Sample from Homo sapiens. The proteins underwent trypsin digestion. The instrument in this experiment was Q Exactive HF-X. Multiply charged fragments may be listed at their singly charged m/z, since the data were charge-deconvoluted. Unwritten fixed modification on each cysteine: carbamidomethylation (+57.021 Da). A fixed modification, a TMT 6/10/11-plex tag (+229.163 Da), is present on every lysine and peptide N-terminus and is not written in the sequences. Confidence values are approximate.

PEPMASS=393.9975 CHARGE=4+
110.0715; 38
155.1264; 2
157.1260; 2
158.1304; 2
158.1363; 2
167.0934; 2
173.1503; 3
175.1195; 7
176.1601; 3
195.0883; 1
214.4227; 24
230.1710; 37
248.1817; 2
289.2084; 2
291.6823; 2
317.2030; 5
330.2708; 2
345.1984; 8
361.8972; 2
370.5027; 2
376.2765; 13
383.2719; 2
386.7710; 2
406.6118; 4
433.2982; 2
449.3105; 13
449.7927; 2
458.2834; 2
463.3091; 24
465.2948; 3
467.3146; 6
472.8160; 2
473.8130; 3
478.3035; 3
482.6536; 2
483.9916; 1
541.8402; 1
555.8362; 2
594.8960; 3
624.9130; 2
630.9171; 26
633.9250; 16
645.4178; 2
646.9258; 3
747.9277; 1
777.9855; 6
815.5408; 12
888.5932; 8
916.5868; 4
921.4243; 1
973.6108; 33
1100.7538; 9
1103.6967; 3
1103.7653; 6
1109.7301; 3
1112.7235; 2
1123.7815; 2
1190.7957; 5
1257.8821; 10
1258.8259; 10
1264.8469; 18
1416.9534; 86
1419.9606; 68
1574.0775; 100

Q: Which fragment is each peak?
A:
* 110.0715 = imm. H
* 230.1710 = tag ion
* 291.6823 = y3-H2O++
* 317.2030 = a1+
* 345.1984 = b1+
* 376.2765 = y1+
* 449.7927 = b4-H2O++
* 458.2834 = b2+
* 463.3091 = y2+
* 478.3035 = b5-H2O++
* 555.8362 = b6++
* 815.5408 = b3+
* 888.5932 = a4+
* 916.5868 = b4+
* 973.6108 = b5+

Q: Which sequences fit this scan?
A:
- DLKTGHSK, firm

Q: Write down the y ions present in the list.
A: y1 and y2.

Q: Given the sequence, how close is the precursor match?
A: Compared with the calculated m/z (393.9974), the error amounts to +0.3 ppm.

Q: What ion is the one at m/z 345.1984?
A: The signal at m/z 345.1984 corresponds to b1+, namely the first residue (D), charge 1+.